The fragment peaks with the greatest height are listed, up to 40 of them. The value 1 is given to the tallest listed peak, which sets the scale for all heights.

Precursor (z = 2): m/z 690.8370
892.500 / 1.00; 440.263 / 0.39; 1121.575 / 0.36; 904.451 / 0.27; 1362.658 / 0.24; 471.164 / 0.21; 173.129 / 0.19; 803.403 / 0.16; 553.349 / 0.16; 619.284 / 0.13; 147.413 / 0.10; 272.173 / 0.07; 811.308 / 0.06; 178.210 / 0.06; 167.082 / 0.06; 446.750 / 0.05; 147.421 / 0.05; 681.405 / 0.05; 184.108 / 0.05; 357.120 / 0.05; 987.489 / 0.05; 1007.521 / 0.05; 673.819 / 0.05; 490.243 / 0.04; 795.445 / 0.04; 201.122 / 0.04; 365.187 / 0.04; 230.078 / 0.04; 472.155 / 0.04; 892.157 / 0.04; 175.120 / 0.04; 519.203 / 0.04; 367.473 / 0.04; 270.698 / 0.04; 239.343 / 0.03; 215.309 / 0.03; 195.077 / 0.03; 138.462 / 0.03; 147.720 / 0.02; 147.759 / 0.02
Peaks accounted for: 175.120 is y1 +R; 272.173 is y2 +P; 440.263 is y4 +PA; 553.349 is y5 +L; 681.405 is y6 +Q; 795.445 is y7 +N; 892.500 is y8 +P; 446.750 is y8(2+); 1007.521 is y9 +D; 1121.575 is y10 +N; 357.120 is b3-NH3; 471.164 is b4-H2O; 472.155 is b4-NH3; 811.308 is b7-NH3; 230.078 is ND internal
Putative peptide: QMNDPNQLPAPR
Confidence in the match: confident, 99%
Other candidates: none in contention
Monoisotopic mass: 1379.6616 Da
Mass error: -1.5 ppm
Intensity explained: 59%
Bonds covered: 9 of 11
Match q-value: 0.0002
Protein: Gem-associated protein 5-like (LOC113507272, A0A7E5WYK4)
Location: 916-927
Taxon: Trichoplusia ni
Precursor neutral mass: 1379.659 Da
Order not shown by the fragments: Q1-M2, P9-A10

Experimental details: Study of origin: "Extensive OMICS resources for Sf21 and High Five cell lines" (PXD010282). The study's record names Spodoptera frugiperda and Trichoplusia ni. Digestion was done with trypsin. Fragment peaks have been charge-reduced to 1+ wherever their charge could be determined.